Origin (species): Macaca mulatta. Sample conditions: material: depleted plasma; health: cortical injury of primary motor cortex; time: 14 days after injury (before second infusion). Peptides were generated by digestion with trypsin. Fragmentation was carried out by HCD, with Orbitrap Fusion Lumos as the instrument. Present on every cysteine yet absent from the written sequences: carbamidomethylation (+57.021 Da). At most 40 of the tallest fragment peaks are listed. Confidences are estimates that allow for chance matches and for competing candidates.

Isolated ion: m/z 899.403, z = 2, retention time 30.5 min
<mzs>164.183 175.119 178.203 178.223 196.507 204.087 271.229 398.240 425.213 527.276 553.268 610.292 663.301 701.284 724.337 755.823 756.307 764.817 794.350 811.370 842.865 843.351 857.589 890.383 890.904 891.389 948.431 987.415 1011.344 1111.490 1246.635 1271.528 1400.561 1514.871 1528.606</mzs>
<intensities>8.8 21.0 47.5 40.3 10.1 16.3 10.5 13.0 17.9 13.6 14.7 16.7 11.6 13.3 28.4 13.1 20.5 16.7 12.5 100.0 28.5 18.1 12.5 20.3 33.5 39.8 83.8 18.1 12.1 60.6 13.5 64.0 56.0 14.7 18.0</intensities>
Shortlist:
1. LGVQECYHSNGQSYR (confidence 0.99)
PTMs: only the fixed ones
Chemical formula: C75H112N24O26S
Calculated mass: 1796.7900 Da
Explained intensity: 64%
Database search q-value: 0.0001
Stretches of unproven order: G2-V3, S13-Y14
Labelled peaks:
m/z 175.119: y1 +R
m/z 425.213: y3 +SY
m/z 553.268: y4 +Q
m/z 610.292: y5 +G
m/z 724.337: y6 +N
m/z 811.370: y7 +S
m/z 948.431: y8 +H
m/z 1111.490: y9 +Y
m/z 1271.528: y10 +C
m/z 1400.561: y11 +E
m/z 1528.606: y12 +Q
m/z 764.817: y12++
m/z 842.865: y14++ +GV
m/z 398.240: b4
m/z 527.276: b5 +E
m/z 794.350: y7-NH3
m/z 756.307: y12-NH3++
m/z 890.383: p-H2O++